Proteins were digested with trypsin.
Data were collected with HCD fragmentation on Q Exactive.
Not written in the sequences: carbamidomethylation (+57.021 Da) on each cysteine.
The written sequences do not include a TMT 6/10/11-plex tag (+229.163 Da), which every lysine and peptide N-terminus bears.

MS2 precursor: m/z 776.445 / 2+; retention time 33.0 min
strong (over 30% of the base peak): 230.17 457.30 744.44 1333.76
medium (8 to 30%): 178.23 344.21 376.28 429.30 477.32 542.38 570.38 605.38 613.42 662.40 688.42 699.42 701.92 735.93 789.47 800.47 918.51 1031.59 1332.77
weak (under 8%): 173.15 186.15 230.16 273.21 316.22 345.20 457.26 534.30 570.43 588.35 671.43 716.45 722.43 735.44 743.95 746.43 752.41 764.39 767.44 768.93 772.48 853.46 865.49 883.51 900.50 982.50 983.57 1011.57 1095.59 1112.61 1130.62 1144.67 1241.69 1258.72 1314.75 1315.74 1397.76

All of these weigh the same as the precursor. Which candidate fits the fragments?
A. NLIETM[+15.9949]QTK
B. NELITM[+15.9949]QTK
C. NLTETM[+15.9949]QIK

Answer: A
Ion types: b and y; matched: 12 for A, 8 for B and 5 for C.

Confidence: very high, 99%
Annotated peaks:
230.17	intact tag
316.22	a1+
344.21	b1+
376.28	y1+
429.30	a2+
457.30	b2+
477.32	y2+
542.38	a3+
570.38	b3+
588.35	y3-NH3+
605.38	y3+
671.43	a4+
688.42	y4-CH4SO+
699.42	b4+
744.44	p-CH4SO++
752.41	y4+
767.44	p-H2O++
772.48	a5+
789.47	y5-CH4SO+
800.47	b5+
853.46	y5+
883.51	b6-CH4SO+
918.51	y6-CH4SO+
982.50	y6+
1011.57	b7-CH4SO+
1031.59	y7-CH4SO+
1095.59	y7+
1112.61	b8-CH4SO+
1144.67	y8-CH4SO+